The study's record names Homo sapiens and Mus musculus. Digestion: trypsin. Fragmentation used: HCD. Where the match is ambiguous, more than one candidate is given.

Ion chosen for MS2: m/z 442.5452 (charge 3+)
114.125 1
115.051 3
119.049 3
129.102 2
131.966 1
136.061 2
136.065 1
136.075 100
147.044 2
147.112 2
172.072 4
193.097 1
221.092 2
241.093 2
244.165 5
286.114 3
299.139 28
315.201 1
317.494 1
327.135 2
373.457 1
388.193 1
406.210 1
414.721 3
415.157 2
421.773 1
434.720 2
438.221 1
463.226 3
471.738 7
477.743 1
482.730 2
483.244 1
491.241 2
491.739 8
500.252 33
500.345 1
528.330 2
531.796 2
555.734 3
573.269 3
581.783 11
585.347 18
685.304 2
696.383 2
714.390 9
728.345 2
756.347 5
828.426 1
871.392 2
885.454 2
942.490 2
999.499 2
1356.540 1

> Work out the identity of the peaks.
136.075 imm Y | 500.252 y11 2+ | 299.139 a2 | 585.347 y6 | 581.783 y12 2+ | 714.390 y7 | 491.739 y11-NH3 2+ | 471.738 y10 2+ | 244.165 y2 | 172.072 internal-GN | 115.051 internal-GG | 573.269 y12-NH3 2+ | 463.226 y10-NH3 2+ | 414.721 y8 2+ | 286.114 internal-GGGN | 999.499 y11 | 491.241 y11-H2O 2+ | 147.112 y1 | 528.330 y5 | 327.135 b2 | 129.102 y1-H2O | 221.092 internal-YG | 942.490 y10 | 696.383 y7-H2O | 434.720 y9-NH3 2+ | 885.454 y9 | 388.193 y12 3+ | 406.210 y8-NH3 2+ | 315.201 y3 | 828.426 y8 | 193.097 internal-YG-CO

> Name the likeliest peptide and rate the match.
YYGGGNEGGRAPK
Reliability: 99%
Alternative assignments: none in contention